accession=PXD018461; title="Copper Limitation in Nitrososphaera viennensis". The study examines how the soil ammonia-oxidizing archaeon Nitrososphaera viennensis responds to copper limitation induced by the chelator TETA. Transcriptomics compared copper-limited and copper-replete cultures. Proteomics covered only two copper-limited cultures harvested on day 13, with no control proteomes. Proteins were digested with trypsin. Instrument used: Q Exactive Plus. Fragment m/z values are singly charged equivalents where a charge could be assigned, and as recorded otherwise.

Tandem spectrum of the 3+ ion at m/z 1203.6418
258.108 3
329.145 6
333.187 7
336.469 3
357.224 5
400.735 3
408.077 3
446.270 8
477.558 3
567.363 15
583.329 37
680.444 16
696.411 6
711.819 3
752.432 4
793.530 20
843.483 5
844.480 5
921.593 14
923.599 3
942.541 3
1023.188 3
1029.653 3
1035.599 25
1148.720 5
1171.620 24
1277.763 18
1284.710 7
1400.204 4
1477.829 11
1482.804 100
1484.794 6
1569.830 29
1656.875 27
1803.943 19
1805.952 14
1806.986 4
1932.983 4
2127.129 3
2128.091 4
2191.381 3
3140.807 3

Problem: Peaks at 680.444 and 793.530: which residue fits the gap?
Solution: It works out to 113.086, which fits leucine or isoleucine (L/I) (residue mass 113.084).

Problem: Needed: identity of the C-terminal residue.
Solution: The residue is arginine (R).

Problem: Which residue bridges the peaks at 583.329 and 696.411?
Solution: The step is 113.082; leucine or isoleucine (L/I) has residue mass 113.084 and matches it.

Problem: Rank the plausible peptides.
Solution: RSLPILLQNIEAEQAEFSSPTLNDVFIHLTGR (confidence 99%)

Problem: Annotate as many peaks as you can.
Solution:
258.108	internal-EQ
329.145	internal-AEQ
333.187	y3
357.224	b3
446.270	y4
567.363	b5
583.329	y5
680.444	b6
696.411	y6
793.530	b7
843.483	y7
844.480	y7 M+1
921.593	b8
942.541	y8
1148.720	b10
1171.620	y10
1277.763	b11
1284.710	y11
1400.204	y25-NH3++
1477.829	b13
1482.804	y13
1569.830	y14
1656.875	y15
1803.943	y16
1805.952	b16
1932.983	y17
2127.129	b19

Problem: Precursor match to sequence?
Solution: With a calculated m/z of 1203.6406, the error comes to +1.0 ppm.